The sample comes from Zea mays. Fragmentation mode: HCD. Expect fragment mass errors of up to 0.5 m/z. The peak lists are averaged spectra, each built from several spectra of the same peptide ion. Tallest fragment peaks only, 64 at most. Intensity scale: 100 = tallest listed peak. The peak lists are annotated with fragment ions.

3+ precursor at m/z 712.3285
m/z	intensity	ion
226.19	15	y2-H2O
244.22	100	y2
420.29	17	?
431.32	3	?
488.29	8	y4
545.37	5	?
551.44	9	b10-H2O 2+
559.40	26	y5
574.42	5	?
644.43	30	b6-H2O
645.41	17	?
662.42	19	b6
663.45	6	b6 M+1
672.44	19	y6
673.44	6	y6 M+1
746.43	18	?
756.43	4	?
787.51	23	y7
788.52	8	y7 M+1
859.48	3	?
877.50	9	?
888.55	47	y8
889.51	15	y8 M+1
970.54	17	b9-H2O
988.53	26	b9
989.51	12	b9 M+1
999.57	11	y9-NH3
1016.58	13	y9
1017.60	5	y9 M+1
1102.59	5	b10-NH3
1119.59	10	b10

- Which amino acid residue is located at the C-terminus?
  Lysine (K)

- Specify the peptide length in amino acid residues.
  Number of residues: 19.

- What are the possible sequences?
  ELPHNAPDNMQTDIAEDPK
Match confidence: 99%
Other contenders: nothing close

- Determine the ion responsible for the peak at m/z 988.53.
  m/z 988.53 represents b9, namely the first 9 residues (ELPHNAPDN), charge 1+.

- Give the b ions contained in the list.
  b6, b9 and b10.

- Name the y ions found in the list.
  y2, y4, y5, y6, y7, y8 and y9.